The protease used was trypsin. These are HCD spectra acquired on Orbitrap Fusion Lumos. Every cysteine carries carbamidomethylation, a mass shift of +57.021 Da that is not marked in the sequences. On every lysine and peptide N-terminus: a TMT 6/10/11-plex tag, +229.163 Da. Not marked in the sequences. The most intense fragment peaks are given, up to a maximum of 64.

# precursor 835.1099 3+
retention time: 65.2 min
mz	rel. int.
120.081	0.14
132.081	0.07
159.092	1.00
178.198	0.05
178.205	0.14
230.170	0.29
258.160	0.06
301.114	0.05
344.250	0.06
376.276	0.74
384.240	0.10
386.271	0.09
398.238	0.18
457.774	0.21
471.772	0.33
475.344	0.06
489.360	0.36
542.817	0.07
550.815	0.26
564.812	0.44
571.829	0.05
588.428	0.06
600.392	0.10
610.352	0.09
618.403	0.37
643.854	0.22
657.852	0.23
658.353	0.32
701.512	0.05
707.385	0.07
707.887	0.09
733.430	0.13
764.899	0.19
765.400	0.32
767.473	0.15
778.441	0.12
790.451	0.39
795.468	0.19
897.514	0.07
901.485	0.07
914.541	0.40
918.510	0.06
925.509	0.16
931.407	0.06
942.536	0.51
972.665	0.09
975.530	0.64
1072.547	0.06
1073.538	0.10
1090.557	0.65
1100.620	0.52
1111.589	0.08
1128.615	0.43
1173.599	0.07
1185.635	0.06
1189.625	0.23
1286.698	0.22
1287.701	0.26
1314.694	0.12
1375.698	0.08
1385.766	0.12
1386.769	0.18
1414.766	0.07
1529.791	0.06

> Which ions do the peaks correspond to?
120.081 Imm-F
159.092 Imm-W
230.170 tag ion
301.114 N[Deamidated]GQ internal
376.276 y(1)
386.271 b(1)
398.238 b(6)(2+)
471.772 b(7)(2+)
489.360 y(2)
564.812 b(8)(2+)
600.392 y(3)-18
610.352 b(4)-17
618.403 y(3)
657.852 b(9)(2+)
658.353 b(9)(2+) isotope
707.385 b(10)(2+)
707.887 b(10)(2+) isotope
733.430 y(4)
764.899 b(11)(2+)
765.400 b(11)(2+) isotope
767.473 a(6)
778.441 b(6)-17
790.451 y(5)
795.468 b(6)
901.485 y(6)-17
914.541 a(7)
918.510 y(6)
925.509 b(7)-17
942.536 b(7)
975.530 y(7)
1072.547 y(8)-18
1073.538 y(8)-17
1090.557 y(8)
1100.620 a(8)
1111.589 b(8)-17
1128.615 b(8)
1189.625 y(9)
1286.698 a(9)
1287.701 a(9) isotope
1314.694 b(9)
1375.698 y(10)

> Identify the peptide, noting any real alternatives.
RGPSPAFWWVN[Deamidated]GQGDEIK (near certain)

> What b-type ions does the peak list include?
b1, b6, b7, b8, b9, b10 and b11.

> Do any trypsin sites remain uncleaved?
1, C-terminal to R1.